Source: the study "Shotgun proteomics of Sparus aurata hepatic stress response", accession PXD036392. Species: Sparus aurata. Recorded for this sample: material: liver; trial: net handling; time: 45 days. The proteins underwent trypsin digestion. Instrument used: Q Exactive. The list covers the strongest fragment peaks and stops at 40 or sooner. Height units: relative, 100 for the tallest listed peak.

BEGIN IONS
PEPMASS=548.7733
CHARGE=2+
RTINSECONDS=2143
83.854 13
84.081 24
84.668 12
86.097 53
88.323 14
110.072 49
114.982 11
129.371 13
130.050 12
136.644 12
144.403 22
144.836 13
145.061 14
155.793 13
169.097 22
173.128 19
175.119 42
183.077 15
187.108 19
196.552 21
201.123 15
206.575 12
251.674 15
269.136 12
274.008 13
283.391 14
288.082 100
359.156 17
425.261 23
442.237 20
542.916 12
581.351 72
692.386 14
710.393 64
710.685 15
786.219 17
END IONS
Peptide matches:
* DGDVEGVLHR: 99%
Modifications: none | Formula: C45H73N15O17 | Error: +1.1 ppm | Intensity explained: 51% | Bond coverage: 5 of 9 | Source protein: 10-formyltetrahydrofolate dehydrogenase (ALDH1L2, A0A671WGF7) | Taxon: Sparus aurata | Order not fixed by the main ion series: D1-D3, G6-V7, L8-H9
Assigned peaks:
| m/z | ion |
|---|---|
| 175.119 | y1 |
| 425.261 | y3 |
| 581.351 | y5 |
| 710.393 | y6 |
| 288.082 | b3 |
| 692.386 | y6-18 |
| 145.061 | a2 |
| 86.097 | immonium L/I |
| 110.072 | immonium H |